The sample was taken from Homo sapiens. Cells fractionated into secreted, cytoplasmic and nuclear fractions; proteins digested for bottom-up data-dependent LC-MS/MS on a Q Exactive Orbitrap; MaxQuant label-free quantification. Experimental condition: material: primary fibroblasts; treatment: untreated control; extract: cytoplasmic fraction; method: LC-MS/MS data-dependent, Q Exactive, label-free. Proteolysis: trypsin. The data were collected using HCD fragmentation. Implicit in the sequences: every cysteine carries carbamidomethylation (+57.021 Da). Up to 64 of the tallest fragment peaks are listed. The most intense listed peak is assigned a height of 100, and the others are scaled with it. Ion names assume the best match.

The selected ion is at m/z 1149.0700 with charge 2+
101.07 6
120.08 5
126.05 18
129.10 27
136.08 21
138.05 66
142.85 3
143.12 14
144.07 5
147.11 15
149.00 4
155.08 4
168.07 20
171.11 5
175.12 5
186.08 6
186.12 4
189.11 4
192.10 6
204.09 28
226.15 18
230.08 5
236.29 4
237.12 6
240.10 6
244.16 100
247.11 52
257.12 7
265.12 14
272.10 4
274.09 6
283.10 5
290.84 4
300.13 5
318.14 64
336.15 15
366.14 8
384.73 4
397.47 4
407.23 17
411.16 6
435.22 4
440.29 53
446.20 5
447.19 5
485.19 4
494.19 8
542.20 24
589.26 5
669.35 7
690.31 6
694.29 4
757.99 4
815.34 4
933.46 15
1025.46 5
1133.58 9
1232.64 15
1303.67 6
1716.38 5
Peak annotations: 147.11 y1 +K | 244.16 y2 +P | 440.29 y4 +PV | 669.35 y7 +GGD | 933.46 y9 +TY | 1133.58 y11 +TV | 1232.64 y12 +V | 265.12 b2 +YT | 336.15 b3 +A | 435.22 b4 +V | 129.10 y1-H2O | 226.15 y2-H2O | 247.11 b2-H2O | 318.14 b3-H2O | 237.12 a2 | 407.23 a4 | 143.12 internal-AV-CO | 171.11 internal-AV | 257.12 internal-QQ | 300.13 internal-QGN | 101.07 imm(Q) | 136.08 imm(Y)
Sequence: YTAVQQGNMAVTVTYGGDPVPK isolated at M+1 (0.90)
Elemental formula: C101H158N26O33S; Calculated monoisotopic mass: 2295.1205 Da; From protein: Filamin-C (FLNC, Q14315); Neutral mass: 2296.125 Da (M+1 peak); Stretches of unproven order: Y1-T2, Q5-A10, T12-V13, T14-Y15, G16-D18, P19-V20